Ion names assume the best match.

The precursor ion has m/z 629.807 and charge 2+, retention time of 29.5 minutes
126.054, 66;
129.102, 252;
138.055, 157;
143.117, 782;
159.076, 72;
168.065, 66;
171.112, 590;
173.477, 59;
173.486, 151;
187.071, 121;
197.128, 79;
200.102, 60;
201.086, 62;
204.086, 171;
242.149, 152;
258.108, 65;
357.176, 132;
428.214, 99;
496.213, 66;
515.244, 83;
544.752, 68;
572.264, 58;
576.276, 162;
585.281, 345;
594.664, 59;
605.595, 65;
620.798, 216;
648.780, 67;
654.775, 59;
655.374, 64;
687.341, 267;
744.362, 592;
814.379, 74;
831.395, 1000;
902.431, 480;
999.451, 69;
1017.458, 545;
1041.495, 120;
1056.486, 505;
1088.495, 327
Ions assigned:
y6: 687.341
y7 +G: 744.362
y8 +S: 831.395
y9 +A: 902.431
y10 +D: 1017.458
y11 +A: 1088.495
y11²⁺: 544.752
b2 +GL: 171.112
b3 +A: 242.149
b4 +D: 357.176
b5 +A: 428.214
b6 +S: 515.244
b7 +G: 572.264
b11: 1041.495
b12²⁺ +Q: 585.281
y2-H2O: 200.102
y2-NH3: 201.086
y10-H2O: 999.451
b12-H2O²⁺: 576.276
a2: 143.117
prec-H2O²⁺: 620.798
int. AS: 159.076
int. AD: 187.071
int. ADA: 258.108
Sequences that fit:
1) GLADASGPRDTQA (confidence 99%)
Elemental formula: C50H83N17O21; Calculated mass: 1257.5949 Da; Backbone bonds with an ion: 8 of 12; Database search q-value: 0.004; From protein: Solute carrier family 26 member 6 (SLC26A6, Q9BXS9); Residues: 2-14; Neutral mass: 1257.599 Da; Order not shown by the fragments: G1-L2, P8-T11

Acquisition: Sample: Homo sapiens. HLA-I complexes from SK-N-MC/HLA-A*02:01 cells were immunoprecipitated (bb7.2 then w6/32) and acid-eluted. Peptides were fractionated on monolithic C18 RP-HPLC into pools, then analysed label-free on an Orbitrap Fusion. Sample details: run type: fraction series; strain: SK-N-MC expressing HLA-A*02:01; material: cells; health: Ewing sarcoma; treatment: interferon gamma; dose: 100 IU/mL; time: 24 h; extract: HLA class I peptides (bb7.2 immunoprecipitation); fraction: 9. The workflow contained no protease digestion step. Instrument: Orbitrap Fusion; fragmentation: HCD.